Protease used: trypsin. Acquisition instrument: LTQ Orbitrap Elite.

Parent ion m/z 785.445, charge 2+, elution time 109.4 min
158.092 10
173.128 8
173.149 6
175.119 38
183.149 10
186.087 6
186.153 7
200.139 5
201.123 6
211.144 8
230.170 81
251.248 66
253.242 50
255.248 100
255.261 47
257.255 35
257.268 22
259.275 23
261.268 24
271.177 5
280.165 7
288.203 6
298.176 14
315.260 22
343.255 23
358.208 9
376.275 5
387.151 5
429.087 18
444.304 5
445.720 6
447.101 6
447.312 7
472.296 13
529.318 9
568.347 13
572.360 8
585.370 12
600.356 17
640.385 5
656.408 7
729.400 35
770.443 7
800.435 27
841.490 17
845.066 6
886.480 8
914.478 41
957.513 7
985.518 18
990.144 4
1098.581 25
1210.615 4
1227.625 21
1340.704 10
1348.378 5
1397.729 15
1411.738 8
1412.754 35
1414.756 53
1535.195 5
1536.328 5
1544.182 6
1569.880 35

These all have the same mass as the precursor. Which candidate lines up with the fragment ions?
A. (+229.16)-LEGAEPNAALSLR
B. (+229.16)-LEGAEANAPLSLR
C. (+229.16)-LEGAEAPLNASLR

Chosen: B ((+229.16)-LEGAEANAPLSLR). Matched b and y fragment ions: 10 for A, 16 for B and 12 for C.

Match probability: 99%
Peaks accounted for: 230.170 [intact tag], 914.478 [b7], 175.119 [y1], 1569.880 [prec], 729.400 [b5], 800.435 [b6], 1098.581 [y11], 343.255 [b1], 315.260 [a1], 1227.625 [y12], 985.518 [b8], 600.356 [b4], 841.490 [y8], 298.176 [internal PLS], 568.347 [y5-NH3], 472.296 [b2], 585.370 [y5], 158.092 [y1-NH3], 529.318 [b3], 358.208 [y3-NH3], 886.480 [a7], 572.360 [a4], 656.408 [y6], 280.165 [internal PLS-H2O], 770.443 [y7], 288.203 [y2], 271.177 [y2-NH3], 444.304 [a2], 387.151 [internal EGAE], 1210.615 [y12-NH3]